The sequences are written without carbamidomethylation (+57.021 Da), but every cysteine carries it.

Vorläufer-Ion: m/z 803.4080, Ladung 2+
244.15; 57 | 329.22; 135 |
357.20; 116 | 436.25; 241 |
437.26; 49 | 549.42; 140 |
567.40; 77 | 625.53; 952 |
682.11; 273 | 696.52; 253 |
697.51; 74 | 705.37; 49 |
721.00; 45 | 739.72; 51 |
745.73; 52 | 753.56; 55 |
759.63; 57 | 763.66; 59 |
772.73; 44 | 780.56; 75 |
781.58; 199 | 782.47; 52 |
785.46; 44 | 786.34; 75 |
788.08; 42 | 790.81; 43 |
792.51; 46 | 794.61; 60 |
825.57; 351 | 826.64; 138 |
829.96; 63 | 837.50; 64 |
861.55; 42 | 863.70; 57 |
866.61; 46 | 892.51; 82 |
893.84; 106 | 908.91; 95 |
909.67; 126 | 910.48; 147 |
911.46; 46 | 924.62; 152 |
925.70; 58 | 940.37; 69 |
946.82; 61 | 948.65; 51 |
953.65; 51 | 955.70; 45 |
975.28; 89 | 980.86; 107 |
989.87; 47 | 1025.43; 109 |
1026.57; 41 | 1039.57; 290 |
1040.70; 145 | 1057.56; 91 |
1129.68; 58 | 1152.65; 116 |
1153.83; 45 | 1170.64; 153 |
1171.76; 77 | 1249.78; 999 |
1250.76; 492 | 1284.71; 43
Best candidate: GADLPIDVQ[Deamidated]FINFR
Estimated confidence: confident
Also possible: -
Modifications: deamidation on Q9 | Elemental formula: C74H112N18O22 | Explained intensity: 74% | From protein: Nucleotide-binding protein BSU11020 (yitK, O06746) | Position in protein: 150-163 | Organism: Bacillus subtilis | Neutral mass: 1604.801 Da
Fragment annotation: 1249.78 y10; 625.53 y10^2; 1250.76 y10 M+1; 825.57 y6; 1039.57 y8; 682.11 y11^2; 696.52 y5; 436.25 y3 or b5-18; 781.58 b8; 1170.64 b11; 924.62 y7; 910.48 b9; 1040.70 y8 M+1; 549.42 y4 or b6-18; 826.64 y6 M+1; 329.22 a4; 1152.65 y9; 357.20 b4; 1057.56 b10; 892.51 b9-18; 1171.76 b11 M+1; 567.40 b6; 697.51 y5 M+1; 794.61 parent-18^2; 925.70 y7 M+1; 244.15 b3; 782.47 b8 M+1; 911.46 b9 M+1; 1153.83 y9 M+1; 1284.71 b12

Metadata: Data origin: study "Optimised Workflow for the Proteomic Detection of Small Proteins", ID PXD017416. The sample was sourced from Bacillus subtilis subsp. subtilis str. 168. Sample details: strain: 168 trp+; material: cells (intracellular proteins); extract: Arg-C digest; method: LTQ Orbitrap Elite, CID. Ion dissociation was performed by CID. Fragment m/z values are accurate only to about 0.5.